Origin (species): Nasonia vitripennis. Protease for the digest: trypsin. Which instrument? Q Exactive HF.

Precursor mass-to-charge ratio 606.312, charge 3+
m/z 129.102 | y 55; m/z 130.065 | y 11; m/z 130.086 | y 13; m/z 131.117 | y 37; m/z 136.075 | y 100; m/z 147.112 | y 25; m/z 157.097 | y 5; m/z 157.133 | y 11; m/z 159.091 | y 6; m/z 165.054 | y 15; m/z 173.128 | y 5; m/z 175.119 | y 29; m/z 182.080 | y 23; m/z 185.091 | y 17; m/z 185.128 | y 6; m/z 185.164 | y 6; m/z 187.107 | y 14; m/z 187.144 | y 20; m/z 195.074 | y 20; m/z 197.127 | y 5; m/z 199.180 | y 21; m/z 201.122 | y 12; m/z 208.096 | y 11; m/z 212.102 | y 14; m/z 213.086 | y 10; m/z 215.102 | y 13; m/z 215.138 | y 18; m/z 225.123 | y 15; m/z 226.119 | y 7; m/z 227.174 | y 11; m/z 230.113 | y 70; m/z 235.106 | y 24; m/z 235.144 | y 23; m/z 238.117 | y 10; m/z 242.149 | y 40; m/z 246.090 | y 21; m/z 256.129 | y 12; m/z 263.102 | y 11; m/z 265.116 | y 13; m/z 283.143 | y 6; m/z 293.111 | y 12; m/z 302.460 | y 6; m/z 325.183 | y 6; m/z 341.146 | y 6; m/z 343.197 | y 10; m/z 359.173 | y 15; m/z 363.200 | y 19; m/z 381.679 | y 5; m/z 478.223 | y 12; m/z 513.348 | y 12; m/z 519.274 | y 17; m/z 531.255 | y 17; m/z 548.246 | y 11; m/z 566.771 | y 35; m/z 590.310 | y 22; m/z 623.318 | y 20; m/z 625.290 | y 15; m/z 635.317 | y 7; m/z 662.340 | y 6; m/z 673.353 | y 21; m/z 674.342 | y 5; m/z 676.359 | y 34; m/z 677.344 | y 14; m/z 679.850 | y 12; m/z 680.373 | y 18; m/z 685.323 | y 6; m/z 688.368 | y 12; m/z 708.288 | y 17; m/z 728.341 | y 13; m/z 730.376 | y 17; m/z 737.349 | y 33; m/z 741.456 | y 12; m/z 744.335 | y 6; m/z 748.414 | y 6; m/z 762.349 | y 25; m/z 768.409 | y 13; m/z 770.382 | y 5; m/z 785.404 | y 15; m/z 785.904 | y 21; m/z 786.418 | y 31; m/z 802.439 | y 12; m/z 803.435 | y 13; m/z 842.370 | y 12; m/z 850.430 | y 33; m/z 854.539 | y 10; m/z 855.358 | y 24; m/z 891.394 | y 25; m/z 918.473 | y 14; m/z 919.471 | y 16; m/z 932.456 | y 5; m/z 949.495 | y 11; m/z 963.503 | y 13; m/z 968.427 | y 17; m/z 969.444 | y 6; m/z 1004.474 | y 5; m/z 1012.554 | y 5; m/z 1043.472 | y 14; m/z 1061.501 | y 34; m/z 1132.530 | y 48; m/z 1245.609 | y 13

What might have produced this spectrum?
TQQTLIAGIEHFDTSR, probability 99%

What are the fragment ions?
y1 at 175.119 | b2-H2O at 212.102 | b2-NH3 at 213.086 | b2 at 230.113 | int(IAG) at 242.149 | b3-NH3 at 341.146 | int(QTL) at 343.197 | y3 at 363.200 | y6^2 at 381.679 | y4 at 478.223 | y9^2 at 531.255 | y10^2 at 566.771 | y11^2 at 623.318 | y5 at 625.290 | y12^2 at 679.850 | y13^2 at 730.376 | y6-H2O at 744.335 | y6 at 762.349 | y14-H2O^2 at 785.404 | y14-NH3^2 at 785.904 | y7 at 891.394 | y8 at 1004.474 | y9-H2O at 1043.472 | y9 at 1061.501 | y10 at 1132.530 | y11 at 1245.609
Looks chimeric with: GHQGPC(cam)AFLIM(ox)ASGLDK, charge 3, m/z 606.63; its peaks: y1 at 147.112 | y5 at 519.274 | y6 at 590.310 | b7 at 708.288 | y7 at 737.349 | y8 at 850.430 | b8 at 855.358